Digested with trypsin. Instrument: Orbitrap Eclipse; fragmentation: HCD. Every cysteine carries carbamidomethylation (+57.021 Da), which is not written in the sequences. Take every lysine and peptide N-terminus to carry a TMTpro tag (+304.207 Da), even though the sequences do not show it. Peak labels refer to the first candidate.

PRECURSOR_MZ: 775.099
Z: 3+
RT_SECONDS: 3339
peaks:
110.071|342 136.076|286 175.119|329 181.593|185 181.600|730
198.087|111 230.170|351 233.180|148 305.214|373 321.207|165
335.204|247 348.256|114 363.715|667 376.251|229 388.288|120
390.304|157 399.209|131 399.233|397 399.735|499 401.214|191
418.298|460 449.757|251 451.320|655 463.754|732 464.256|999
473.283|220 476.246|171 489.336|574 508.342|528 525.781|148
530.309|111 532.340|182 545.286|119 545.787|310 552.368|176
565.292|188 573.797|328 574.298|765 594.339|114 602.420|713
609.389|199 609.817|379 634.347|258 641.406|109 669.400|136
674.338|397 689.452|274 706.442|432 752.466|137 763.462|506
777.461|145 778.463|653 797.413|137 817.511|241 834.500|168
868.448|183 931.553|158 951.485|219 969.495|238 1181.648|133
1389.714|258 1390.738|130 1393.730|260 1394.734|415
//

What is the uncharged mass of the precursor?
Take the m/z, subtract 1.00728, multiply what remains by 3, and you get 2322.275 Da.

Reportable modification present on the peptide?
No reportable modification.

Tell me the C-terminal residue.
Lysine (K).

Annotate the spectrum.
451.320: y1, 508.342: y2, 609.389: y3, 706.442: y4, 763.462: y5, 834.500: y6, 418.298: b1, 489.336: b2, 602.420: b3, 689.452: b4, 817.511: b5, 931.553: b6, 390.304: a1, 305.214: cleaved tag

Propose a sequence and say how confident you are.
LALSQNQQSSGAAGPTGK [99%]

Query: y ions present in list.
y1, y2, y3, y4, y5 and y6.